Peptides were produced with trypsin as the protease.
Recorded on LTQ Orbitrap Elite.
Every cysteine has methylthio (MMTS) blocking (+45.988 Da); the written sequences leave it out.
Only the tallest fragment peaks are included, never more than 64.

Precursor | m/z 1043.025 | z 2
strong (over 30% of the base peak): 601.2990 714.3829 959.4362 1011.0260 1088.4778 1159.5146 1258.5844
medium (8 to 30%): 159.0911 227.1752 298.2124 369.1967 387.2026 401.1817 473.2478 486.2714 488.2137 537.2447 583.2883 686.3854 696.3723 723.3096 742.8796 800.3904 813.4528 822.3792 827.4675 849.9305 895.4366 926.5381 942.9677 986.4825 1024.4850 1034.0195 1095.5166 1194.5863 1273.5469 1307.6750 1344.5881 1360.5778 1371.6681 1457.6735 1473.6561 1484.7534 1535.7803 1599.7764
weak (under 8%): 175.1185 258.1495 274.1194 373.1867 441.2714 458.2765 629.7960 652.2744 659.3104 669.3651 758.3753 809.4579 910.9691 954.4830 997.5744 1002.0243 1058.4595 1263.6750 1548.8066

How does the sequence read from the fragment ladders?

Precursor m/z 1043.025 at 2+ works out to 2084.035 Da neutral mass.

We read the y series from the C-terminus, starting from water plus a proton (19.018):
y1 175.1185: +156.1007 = R
y? 537.2447: +362.1262 = residues left unassigned
y? 652.2744: +115.0297 = D
y? 723.3096: +71.0352 = A
y? 822.3792: +99.0696 = V
y? 959.4362: +137.0570 = H
y? 1088.4778: +129.0416 = E
y? 1159.5146: +71.0368 = A
y? 1258.5844: +99.0698 = V
y? 1371.6681: +113.0837 = L/I
y? 1484.7534: +113.0853 = L/I
y? 1599.7764: +115.0230 = D
MH+ - last y ion: 485.27 = residues left unassigned

b-ion ladder, read starting at the N-terminus, from a single proton (1.007):
b? 387.2026: +386.1953 = residues left unassigned
b? 486.2714: +99.0688 = V
b? 601.2990: +115.0276 = D
b? 714.3829: +113.0839 = L/I
b? 827.4675: +113.0846 = L/I
b? 926.5381: +99.0706 = V
b? 997.5744: +71.0363 = A
b? 1263.6750: +266.1006 = perhaps E + H (order unknown)
b? 1548.8066: +285.1316 = perhaps E + R, or V + W (order unknown)

Reading, N- to C-terminus: {386.1953}VDLLVAEHVAD{362.1262}R (unresolved stretches are given as masses). I and L are not distinguished.

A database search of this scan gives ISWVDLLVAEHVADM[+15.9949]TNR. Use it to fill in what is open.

The gap of 386.1953 is ISW, calculated 386.195.
The gap of 362.1262 is M[+15.9949]TN, calculated 362.126.
The peptide's calculated mass is 2084.036 Da.

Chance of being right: 99%
Peak labels:
159.0911 W immonium
175.1185 y(1)
227.1752 int. LL
274.1194 int. SW
369.1967 b(3)-H2O
373.1867 y(3)-NH3
387.2026 b(3)
401.1817 int. WVD
441.2714 int. VDLL
458.2765 a(4)
473.2478 y(4)-CH4SO
486.2714 b(4)
488.2137 int. SWVD
537.2447 y(4)
583.2883 b(5)-H2O
601.2990 b(5)
629.7960 y(11)²⁺
652.2744 y(5)
659.3104 y(6)-CH4SO
686.3854 a(6)
696.3723 b(6)-H2O
714.3829 b(6)
723.3096 y(6)
742.8796 y(13)²⁺
758.3753 y(7)-CH4SO
800.3904 y(14)²⁺
809.4579 b(7)-H2O
822.3792 y(7)
827.4675 b(7)
849.9305 y(15)²⁺
895.4366 y(8)-CH4SO
910.9691 y(16)-CH4SO²⁺
926.5381 b(8)
942.9677 y(16)²⁺
954.4830 y(17)-CH4SO²⁺
959.4362 y(8)
986.4825 y(17)²⁺
997.5744 b(9)
1011.0260 p-CH4SO²⁺
1024.4850 y(9)-CH4SO
1034.0195 p-H2O²⁺
1088.4778 y(9)
1095.5166 y(10)-CH4SO
1159.5146 y(10)
1194.5863 y(11)-CH4SO
1258.5844 y(11)
1263.6750 b(11)
1307.6750 y(12)-CH4SO
1371.6681 y(12)
1484.7534 y(13)
1535.7803 y(14)-CH4SO
1548.8066 b(14)
1599.7764 y(14)